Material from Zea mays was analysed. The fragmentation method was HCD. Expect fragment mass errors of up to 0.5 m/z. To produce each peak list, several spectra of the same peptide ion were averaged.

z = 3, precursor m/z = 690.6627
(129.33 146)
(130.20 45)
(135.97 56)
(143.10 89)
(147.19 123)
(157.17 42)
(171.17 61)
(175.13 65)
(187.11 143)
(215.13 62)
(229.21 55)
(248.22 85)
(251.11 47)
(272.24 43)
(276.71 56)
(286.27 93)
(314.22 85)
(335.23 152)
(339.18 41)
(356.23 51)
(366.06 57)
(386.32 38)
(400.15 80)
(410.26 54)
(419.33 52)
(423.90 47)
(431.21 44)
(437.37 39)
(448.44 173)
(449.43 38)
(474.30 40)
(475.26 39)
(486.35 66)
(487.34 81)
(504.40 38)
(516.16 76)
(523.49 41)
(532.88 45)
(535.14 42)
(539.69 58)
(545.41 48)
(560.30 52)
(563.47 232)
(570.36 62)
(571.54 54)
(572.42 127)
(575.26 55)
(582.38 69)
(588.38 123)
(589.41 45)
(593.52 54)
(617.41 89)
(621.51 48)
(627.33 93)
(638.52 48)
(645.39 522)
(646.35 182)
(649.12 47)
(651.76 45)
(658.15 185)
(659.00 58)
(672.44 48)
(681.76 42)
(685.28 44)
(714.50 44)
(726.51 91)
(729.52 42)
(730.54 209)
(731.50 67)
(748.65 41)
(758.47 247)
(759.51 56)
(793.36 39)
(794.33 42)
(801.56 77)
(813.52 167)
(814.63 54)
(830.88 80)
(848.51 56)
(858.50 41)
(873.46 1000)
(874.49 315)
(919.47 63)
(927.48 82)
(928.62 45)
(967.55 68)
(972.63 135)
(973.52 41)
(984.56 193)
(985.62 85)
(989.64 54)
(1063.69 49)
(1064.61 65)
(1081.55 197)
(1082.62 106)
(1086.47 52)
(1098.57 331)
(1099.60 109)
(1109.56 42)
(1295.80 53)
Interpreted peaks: 147.19: y(1)+ | 248.22: y(2)+ | 335.23: y(3)+ | 448.44: y(4)+ | 563.47: y(5)+ | 726.51: y(6)+ | 813.52: y(7)+ | 927.48: y(8)+ | 984.56: y(9)+ | 1098.57: y(10)+ | 487.34: b(5)+ | 588.38: b(6)+ | 645.39: b(7)+ | 758.47: b(8)+ | 873.46: b(9)+ | 972.63: b(10)+ | 572.42: b(12)++ | 545.41: y(5)-H2O+ | 967.55: y(9)-NH3+ | 1081.55: y(10)-NH3+ | 570.36: b(6)-H2O+ | 627.33: b(7)-H2O+ | 617.41: a(7)+ | 730.54: a(8)+ | 449.43: y(4)+ isotope | 589.41: b(6)+ isotope | 646.35: b(7)+ isotope | 759.51: b(8)+ isotope | 814.63: y(7)+ isotope | 874.49: b(9)+ isotope | 928.62: y(8)+ isotope | 973.52: b(10)+ isotope | 985.62: y(9)+ isotope | 1082.62: y(10)-NH3+ isotope | 1099.60: y(10)+ isotope
Match: RGGESTGIDVNGNSYDLSTK
Reliability: firm
Intensity explained: 60%
Order not shown by the fragments: R1-S5